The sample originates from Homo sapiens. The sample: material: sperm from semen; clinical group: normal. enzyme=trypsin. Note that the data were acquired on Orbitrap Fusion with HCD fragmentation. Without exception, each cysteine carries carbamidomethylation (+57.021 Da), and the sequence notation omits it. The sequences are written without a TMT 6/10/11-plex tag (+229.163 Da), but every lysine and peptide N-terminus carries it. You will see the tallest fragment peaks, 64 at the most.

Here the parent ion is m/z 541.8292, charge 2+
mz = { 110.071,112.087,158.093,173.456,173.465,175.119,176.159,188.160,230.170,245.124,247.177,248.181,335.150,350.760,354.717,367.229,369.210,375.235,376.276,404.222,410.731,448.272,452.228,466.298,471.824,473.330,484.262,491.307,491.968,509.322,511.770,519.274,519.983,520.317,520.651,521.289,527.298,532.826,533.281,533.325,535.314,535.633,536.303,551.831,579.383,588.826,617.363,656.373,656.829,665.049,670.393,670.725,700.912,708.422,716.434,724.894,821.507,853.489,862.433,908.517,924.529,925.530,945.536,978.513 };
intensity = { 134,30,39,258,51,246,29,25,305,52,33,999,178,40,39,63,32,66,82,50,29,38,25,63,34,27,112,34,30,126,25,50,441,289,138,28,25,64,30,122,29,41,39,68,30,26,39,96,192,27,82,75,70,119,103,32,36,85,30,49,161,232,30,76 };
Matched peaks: 175.119 [y1 +R], 375.235 [y3 +IS], 617.363 [y5 +LE], 716.434 [y6 +V], 367.229 [b1 +H], 466.298 [b2 +V], 579.383 [b3 +L], 708.422 [b4 +E], 354.717 [b4 2+], 821.507 [b5 +I], 158.093 [y1-NH3], 245.124 [y2-NH3], 532.826 [prec-H2O 2+], 110.071 [imm. H], 112.087 [imm. R-NH3], 230.170 [intact tag]
Interpretation: HVLEISR
P(correct): 99%
Modified residues: only the fixed ones | Formula: C45[13C]4H84N13[15N]O13 | Monoisotopic mass: 1081.6447 Da | Error: -0.8 ppm | Organism: Homo sapiens | Precursor neutral mass: 1081.644 Da | Order not fixed by the main ion series: none